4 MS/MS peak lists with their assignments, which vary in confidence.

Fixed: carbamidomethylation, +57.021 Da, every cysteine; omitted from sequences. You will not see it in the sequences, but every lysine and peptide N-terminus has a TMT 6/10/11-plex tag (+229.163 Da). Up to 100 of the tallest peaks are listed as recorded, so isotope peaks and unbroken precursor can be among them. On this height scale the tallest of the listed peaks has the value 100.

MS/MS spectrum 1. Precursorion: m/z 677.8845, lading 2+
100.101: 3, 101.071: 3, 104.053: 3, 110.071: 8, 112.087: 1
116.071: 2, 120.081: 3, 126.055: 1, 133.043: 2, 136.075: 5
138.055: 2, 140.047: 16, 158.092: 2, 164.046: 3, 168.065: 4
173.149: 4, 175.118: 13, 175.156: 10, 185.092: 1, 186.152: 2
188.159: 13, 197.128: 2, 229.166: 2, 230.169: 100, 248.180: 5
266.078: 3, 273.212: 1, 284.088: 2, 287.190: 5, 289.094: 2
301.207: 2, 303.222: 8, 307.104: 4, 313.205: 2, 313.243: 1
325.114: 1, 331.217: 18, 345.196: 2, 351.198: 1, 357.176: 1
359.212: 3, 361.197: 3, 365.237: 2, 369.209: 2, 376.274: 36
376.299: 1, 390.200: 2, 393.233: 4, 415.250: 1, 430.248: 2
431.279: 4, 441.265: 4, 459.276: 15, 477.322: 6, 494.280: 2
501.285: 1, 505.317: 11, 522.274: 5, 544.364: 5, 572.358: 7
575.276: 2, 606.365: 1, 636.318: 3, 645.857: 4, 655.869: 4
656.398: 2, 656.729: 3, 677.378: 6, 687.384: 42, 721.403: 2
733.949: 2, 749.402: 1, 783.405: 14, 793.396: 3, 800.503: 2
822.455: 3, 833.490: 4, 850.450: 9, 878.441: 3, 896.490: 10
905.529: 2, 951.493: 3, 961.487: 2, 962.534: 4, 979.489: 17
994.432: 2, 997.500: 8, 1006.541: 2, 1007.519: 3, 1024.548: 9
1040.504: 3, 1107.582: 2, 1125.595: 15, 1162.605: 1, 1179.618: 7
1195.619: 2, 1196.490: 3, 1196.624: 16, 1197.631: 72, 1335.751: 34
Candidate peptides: {"TQLDYEK": "75%"}
Neutral mass: 1353.754 Da
Matched peaks: 376.274 y1; 505.317 y2; 783.405 y4; 896.490 y5; 1024.548 y6; 331.217 b1; 459.276 b2; 572.358 b3; 687.384 b4; 850.450 b5; 979.489 b6; 1006.541 y6-H2O; 1007.519 y6-NH3; 441.265 b2-H2O; 961.487 b6-H2O; 303.222 a1; 431.279 a2; 544.364 a3; 822.455 a5; 951.493 a6; 357.176 int. QLD; 101.071 Imm-Q; 136.075 Imm-Y; 230.169 cleaved tag

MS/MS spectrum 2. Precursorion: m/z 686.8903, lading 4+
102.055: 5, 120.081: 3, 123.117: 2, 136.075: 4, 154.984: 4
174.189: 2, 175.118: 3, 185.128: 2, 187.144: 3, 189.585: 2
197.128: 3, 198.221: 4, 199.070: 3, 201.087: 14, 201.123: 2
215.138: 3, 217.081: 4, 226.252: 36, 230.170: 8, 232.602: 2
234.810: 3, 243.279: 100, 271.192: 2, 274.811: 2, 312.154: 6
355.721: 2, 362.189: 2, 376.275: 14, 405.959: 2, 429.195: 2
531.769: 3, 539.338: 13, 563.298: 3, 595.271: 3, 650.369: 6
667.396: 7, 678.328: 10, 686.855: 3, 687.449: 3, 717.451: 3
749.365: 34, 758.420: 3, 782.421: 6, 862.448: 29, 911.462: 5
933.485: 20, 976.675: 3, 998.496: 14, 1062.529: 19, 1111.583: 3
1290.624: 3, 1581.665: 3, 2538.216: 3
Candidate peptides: unassigned
Neutral mass: 2743.532 Da

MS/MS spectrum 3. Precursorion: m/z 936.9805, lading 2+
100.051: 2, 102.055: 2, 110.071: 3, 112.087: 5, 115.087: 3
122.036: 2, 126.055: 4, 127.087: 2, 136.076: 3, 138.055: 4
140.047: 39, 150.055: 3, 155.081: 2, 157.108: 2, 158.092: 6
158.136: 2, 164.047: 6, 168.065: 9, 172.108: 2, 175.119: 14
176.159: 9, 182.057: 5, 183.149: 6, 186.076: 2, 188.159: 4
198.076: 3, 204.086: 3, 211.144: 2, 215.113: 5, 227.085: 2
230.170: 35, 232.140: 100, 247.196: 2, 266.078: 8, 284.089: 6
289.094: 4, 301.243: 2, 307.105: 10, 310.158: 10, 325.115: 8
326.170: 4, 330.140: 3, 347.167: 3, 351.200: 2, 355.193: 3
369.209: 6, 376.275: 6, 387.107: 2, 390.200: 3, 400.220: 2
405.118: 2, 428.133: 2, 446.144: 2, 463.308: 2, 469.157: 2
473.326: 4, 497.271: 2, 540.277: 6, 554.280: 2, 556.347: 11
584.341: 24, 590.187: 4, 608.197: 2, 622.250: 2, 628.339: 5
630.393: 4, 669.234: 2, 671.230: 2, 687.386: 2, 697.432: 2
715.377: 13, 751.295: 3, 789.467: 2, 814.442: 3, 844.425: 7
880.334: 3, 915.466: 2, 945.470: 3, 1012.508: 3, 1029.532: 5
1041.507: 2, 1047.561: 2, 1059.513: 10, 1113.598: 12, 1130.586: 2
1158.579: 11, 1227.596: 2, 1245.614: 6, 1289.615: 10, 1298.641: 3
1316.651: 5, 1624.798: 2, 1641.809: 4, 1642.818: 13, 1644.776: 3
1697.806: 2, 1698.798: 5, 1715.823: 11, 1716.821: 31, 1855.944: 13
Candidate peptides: no peptide assigned
Neutral mass: 1871.946 Da

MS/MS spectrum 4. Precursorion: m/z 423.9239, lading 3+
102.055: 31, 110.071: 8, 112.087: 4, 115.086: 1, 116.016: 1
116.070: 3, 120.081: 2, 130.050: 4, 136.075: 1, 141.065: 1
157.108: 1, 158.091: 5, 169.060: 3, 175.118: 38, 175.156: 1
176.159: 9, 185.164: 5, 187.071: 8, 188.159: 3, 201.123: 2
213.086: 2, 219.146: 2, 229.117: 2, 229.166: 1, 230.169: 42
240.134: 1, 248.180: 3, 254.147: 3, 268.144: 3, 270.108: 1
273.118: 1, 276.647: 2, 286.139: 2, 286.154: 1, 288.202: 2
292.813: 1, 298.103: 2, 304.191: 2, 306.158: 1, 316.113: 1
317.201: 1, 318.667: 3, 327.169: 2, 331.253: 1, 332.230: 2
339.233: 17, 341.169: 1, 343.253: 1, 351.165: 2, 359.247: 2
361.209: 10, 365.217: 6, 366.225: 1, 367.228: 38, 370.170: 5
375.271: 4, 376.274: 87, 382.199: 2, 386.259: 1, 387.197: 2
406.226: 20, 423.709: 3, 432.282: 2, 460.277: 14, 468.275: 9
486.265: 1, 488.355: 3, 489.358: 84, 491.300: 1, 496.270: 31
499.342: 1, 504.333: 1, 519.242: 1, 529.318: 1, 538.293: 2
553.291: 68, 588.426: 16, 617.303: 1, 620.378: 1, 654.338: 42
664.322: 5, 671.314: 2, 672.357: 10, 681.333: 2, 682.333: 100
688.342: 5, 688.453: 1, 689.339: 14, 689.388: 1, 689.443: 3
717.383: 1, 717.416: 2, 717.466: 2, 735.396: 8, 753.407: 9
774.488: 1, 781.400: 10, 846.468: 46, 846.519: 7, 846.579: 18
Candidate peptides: {"HEGEVLK": "90%"}
Monoisotopic mass: 1268.7494 Da
Bond coverage: 6 of 6
Neutral mass: 1268.750 Da
Matched peaks: 376.274 y1; 489.358 y2; 588.426 y3; 717.466 y4; 774.488 y5; 367.228 b1; 496.270 b2; 553.291 b3; 682.333 b4; 781.400 b5; 359.247 y1-NH3; 268.144 b3-H2O++; 664.322 b4-H2O; 382.199 b5-H2O++; 339.233 a1; 468.275 a2; 654.338 a4; 753.407 a5; 169.060 int. EG-H2O; 187.071 int. EG; 201.123 int. EV-CO; 229.117 int. EV; 286.139 int. GEV; 298.103 int. EGE-H2O; 316.113 int. EGE; 102.055 Imm-E; 110.071 Imm-H; 230.169 cleaved tag

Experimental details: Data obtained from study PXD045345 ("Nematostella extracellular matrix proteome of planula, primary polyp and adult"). Organism: Nematostella vectensis. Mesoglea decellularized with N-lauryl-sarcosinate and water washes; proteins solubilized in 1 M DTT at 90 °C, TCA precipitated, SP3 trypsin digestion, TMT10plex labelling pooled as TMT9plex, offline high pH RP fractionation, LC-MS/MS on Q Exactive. The digesting enzyme was trypsin. Tandem mass spectra were obtained on Q Exactive.